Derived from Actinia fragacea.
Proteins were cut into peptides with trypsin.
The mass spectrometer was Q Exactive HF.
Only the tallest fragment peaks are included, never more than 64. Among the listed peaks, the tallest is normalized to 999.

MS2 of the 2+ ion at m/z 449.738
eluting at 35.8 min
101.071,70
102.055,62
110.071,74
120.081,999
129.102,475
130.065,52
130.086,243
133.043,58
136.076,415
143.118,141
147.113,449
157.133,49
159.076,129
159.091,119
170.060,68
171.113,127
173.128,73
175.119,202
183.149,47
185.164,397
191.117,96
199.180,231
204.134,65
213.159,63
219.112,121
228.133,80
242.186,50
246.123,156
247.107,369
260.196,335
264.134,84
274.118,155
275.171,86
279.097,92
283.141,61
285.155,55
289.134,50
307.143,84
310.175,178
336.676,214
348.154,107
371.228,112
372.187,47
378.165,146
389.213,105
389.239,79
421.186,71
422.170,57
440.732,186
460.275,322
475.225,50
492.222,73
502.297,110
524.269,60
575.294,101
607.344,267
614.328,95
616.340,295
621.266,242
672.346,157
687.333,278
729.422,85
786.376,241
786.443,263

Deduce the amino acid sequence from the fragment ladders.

The precursor ion (m/z 449.738, charge 2+) has a neutral mass of 897.461 Da.

y ions, from the C-terminus, starting at water plus a proton (19.018):
y1 147.113: +128.095 = K
y2 260.196: +113.083 = L/I
y3 389.239: +129.043 = E
y4 460.275: +71.036 = A
y5 607.344: +147.069 = F
Taking the last y ion from MH+ leaves 291.12 = perhaps Q + Y (order unknown)

Combined: [291.12]FAELK. These steps give only the mass of each gap. L is written for L/I.

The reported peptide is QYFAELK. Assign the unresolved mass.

- QY: calculated 291.122, observed 291.12
The peptide's calculated mass is 897.460 Da.

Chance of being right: 99%
Matched peaks:
- 147.11: y1
- 260.20: y2
- 389.24: y3
- 460.28: y4
- 607.34: y5
- 129.10: y1-H2O
- 130.09: y1-NH3
- 242.19: y2-H2O
- 371.23: y3-H2O
- 274.12: b2-H2O
- 421.19: b3-H2O
- 422.17: b3-NH3
- 492.22: b4-H2O
- 621.27: b5-H2O
- 101.07: a1
- 264.13: a2
- 440.73: precursor-H2O++
- 348.15: int. FAE
- 102.06: immonium E
- 120.08: immonium F
- 136.08: immonium Y